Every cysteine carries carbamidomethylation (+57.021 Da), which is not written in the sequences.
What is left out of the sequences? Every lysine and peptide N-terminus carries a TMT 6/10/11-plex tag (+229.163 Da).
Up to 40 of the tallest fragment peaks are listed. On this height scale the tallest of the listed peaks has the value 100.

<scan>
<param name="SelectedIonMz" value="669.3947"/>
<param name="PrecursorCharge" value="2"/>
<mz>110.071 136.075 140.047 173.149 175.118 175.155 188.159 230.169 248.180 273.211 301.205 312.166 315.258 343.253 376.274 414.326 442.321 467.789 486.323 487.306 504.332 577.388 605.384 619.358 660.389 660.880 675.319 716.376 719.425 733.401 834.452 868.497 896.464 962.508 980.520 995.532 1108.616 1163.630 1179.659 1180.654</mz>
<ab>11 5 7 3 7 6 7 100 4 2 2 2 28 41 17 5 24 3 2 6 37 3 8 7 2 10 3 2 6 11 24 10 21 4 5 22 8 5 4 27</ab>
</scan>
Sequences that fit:
  IVYNDQK - firm, 99%
PTMs: only the fixed ones | Theoretical neutral mass: 1336.7756 Da | Precursor mass error: -0.6 ppm | Bond coverage: 6 of 6 | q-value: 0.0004 | Source protein: Amine oxidase (NEMVEDRAFT_v1g243223, A7S6L3) | Measured neutral mass: 1336.775 Da
Peak labels: immonium Y = 136.075 | cleaved tag = 230.169 | a_1 = 315.258 | b_1 = 343.253 | y_1 = 376.274 | a_2 = 414.326 | b_2 = 442.321 | y_2-H2O = 486.323 | y_2-NH3 = 487.306 | y_2 = 504.332 | a_3 = 577.388 | b_3 = 605.384 | y_3 = 619.358 | precursor-H2O^2 = 660.389 | precursor-NH3^2 = 660.880 | y_4-NH3 = 716.376 | b_4 = 719.425 | y_4 = 733.401 | b_5 = 834.452 | y_5 = 896.464 | b_6 = 962.508 | y_6 = 995.532

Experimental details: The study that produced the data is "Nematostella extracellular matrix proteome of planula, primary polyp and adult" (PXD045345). The analysed material came from Nematostella vectensis. Conditions of this sample: material: decellularized mesoglea (extracellular matrix). The digesting enzyme was trypsin. Which instrument? Q Exactive.